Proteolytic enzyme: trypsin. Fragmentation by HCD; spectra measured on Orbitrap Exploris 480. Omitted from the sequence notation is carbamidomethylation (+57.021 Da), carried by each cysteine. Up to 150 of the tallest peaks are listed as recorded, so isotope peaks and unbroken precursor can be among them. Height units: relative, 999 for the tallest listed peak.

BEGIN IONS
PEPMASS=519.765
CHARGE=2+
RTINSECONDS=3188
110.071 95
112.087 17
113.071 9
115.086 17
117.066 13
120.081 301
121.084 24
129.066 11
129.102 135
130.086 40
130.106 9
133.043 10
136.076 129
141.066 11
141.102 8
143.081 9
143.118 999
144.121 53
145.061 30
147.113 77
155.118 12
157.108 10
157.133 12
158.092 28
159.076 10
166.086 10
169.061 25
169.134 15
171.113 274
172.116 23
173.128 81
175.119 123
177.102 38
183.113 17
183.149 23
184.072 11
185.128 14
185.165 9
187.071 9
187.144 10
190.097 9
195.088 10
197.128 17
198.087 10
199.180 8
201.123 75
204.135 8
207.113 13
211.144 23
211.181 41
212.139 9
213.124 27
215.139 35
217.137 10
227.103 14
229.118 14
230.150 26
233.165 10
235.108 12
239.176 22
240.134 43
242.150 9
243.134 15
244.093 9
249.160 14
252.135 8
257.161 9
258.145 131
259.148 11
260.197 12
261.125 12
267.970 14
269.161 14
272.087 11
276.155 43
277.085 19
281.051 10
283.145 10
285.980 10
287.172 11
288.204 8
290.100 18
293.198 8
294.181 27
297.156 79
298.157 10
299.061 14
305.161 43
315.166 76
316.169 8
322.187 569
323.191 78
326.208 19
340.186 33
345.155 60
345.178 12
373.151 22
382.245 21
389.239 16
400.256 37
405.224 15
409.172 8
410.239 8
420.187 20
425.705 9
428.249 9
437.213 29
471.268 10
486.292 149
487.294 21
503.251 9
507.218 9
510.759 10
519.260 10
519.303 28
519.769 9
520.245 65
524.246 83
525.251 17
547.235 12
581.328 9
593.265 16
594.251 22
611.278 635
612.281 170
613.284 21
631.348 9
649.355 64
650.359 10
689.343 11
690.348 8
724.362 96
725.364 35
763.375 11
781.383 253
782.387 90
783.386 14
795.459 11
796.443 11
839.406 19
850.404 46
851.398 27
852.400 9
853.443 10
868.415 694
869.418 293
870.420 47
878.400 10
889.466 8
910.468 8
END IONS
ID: GISGISSDFR
Confidence: firm
Modifications: none; Molecular formula: C44H71N13O16; Calculated monoisotopic mass: 1037.5142 Da; Intensity explained: 74%; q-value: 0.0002; Observed mass: 1037.515 Da
Peak assignments: 112.087 [immonium R-NH3], 117.066 [int(SG-CO)], 120.081 [immonium F], 121.084 [immonium F M+1], 143.118 [a2], 144.121 [a2 M+1], 145.061 [int(SG)], 157.108 [y1-H2O], 158.092 [y1-NH3], 171.113 [b2], 172.116 [b2 M+1], 173.128 [int(IS-CO)], 175.119 [y1], 183.113 [int(IS-H2O)], 201.123 [int(IS)], 230.150 [a3], 240.134 [b3-H2O], 258.145 [b3], 259.148 [b3 M+1], 272.087 [int(SSD-H2O)], 287.172 [a4], 290.100 [int(SSD)], 297.156 [b4-H2O], 298.157 [b4-H2O M+1], 305.161 [y2-NH3], 315.166 [b4], 316.169 [b4 M+1], 322.187 [y2], 323.191 [y2 M+1], 345.178 [int(SGIS)], 400.256 [a5], 410.239 [b5-H2O], 420.187 [y3-NH3], 425.705 [y8-H2O++], 428.249 [b5], 437.213 [y3], 507.218 [y4-NH3], 510.759 [precursor-H2O++], 524.246 [y4], 525.251 [y4 M+1], 593.265 [y5-H2O], 594.251 [y5-NH3], 611.278 [y5], 612.281 [y5 M+1], 613.284 [y5 M+2], 724.362 [y6], 725.364 [y6 M+1], 763.375 [y7-H2O], 781.383 [y7], 782.387 [y7 M+1], 783.386 [y7 M+2], 850.404 [y8-H2O], 868.415 [y8], 869.418 [y8 M+1], 870.420 [y8 M+2]